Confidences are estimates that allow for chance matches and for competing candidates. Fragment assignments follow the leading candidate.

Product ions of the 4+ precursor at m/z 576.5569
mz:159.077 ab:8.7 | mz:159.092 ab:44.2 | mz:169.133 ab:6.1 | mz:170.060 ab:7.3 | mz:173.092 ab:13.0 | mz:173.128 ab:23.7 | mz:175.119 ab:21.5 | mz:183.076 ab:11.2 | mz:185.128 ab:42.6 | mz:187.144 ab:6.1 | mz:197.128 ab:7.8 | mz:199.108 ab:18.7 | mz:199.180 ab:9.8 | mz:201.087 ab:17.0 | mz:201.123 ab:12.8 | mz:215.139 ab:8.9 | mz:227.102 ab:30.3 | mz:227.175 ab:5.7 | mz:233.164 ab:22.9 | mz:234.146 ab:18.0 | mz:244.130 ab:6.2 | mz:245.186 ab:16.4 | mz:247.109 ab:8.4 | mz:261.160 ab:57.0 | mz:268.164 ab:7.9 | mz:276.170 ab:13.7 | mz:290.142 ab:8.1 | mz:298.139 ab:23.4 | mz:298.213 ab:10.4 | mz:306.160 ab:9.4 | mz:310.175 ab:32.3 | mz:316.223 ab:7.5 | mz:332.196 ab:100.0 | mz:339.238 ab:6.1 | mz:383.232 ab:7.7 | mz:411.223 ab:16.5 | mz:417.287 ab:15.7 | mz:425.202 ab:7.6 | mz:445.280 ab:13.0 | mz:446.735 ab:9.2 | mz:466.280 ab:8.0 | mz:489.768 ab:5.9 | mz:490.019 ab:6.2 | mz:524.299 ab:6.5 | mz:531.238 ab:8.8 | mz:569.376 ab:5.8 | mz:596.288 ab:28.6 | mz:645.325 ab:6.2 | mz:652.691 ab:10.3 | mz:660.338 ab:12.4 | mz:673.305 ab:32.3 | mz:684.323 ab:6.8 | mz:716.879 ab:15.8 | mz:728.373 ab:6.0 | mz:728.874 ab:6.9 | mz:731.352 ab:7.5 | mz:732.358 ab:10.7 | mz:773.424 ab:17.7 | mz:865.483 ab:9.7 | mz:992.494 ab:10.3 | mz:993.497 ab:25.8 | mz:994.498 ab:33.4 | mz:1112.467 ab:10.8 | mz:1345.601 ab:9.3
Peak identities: 173.092 = a2, 175.119 = y1, 183.076 = b2-H2O, 201.087 = b2, 446.735 = y7 2+, 489.768 = y17 4+, 490.019 = y17 4+ isotope, 596.288 = y10 2+, 652.691 = y17 3+, 660.338 = y11 2+, 716.879 = y12 2+, 773.424 = y13 2+, 865.483 = y15 2+
Potential peptides:
#1 EAFPEAIIIKPSDIFGREDR [99%]
Molecular formula: C104H163N27O32
Precursor mass error: +1.2 ppm
Intensity explained: 18%
Backbone bonds with an ion: 9 of 19
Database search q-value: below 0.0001
Probable co-eluting peptide: SADKEISLWFKPEELVDYK/4 at m/z 575.05, with 159.077 = b2, 310.175 = y2, 425.202 = y3, 531.238 = b5, 731.352 = b7, 992.494 = y8

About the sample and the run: The study's record names Callithrix jacchus and Mus musculus. Sample conditions: health: normal; time: adult; extract: postsynaptic density fraction. Peptides were generated by digestion with trypsin. The instrument in this experiment was Q Exactive HF-X; ions were fragmented by HCD.